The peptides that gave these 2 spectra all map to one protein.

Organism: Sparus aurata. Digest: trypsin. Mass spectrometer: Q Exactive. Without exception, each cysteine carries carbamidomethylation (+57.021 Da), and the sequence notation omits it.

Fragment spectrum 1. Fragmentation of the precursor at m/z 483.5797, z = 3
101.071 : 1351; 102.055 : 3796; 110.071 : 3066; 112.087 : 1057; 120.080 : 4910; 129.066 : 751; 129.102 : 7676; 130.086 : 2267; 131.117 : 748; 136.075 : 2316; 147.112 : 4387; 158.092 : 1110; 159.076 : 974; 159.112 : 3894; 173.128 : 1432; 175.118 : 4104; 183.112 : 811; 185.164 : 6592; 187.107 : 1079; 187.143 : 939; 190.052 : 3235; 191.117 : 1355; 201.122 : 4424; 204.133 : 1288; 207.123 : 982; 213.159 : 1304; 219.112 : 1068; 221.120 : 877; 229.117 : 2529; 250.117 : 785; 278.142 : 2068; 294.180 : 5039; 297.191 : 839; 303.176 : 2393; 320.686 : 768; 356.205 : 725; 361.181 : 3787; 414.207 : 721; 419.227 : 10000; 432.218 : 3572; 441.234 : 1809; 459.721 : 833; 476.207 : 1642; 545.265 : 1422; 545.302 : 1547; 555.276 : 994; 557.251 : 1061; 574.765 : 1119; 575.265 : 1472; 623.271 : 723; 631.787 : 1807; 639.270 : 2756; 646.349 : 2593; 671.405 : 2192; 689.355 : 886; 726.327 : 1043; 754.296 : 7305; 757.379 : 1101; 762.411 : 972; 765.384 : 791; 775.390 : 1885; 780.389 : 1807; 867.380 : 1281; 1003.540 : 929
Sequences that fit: {"SKEETVETLEQR": 0.99}
Labelled peaks:
175.118 y1
102.055 E immonium
432.218 y3
646.349 y5
303.176 y2
775.390 y6
545.302 y4
575.265 b5
101.071 Q immonium
158.092 y1-NH3
757.379 y6-H2O
557.251 b5-H2O
112.087 R-NH3 immonium
414.207 y3-H2O

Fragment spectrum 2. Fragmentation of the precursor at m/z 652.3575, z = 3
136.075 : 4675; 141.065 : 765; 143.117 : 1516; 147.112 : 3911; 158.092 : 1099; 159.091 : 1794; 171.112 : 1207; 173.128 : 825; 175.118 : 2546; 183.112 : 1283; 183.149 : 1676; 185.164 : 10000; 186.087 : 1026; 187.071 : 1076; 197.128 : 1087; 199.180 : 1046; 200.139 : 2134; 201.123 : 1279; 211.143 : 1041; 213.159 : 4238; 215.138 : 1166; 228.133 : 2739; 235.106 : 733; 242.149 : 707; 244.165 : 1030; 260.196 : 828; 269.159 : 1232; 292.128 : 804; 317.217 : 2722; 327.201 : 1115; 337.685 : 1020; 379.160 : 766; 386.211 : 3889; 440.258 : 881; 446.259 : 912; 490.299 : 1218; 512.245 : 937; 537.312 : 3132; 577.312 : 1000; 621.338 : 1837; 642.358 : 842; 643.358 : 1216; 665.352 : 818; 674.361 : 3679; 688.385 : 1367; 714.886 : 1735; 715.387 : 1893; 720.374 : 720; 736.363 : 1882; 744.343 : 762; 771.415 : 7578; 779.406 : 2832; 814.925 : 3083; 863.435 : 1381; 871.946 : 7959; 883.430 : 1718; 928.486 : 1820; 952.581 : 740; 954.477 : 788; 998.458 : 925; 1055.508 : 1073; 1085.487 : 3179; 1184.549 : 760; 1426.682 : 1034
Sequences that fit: {"VLNAEVERLQDELEGLK": 0.90}
Labelled peaks:
185.164 a2
871.946 y15++
213.159 b2
147.112 y1
814.925 y14++
779.406 y13++
317.217 y3
715.387 y12++ iso1
928.486 y16++
714.886 y12++
863.435 y15-NH3++
688.385 y6
327.201 b3
446.259 y4
260.196 y2
665.352 y11++

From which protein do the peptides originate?
Golgin B1 (golgb1, A0A671VXN4).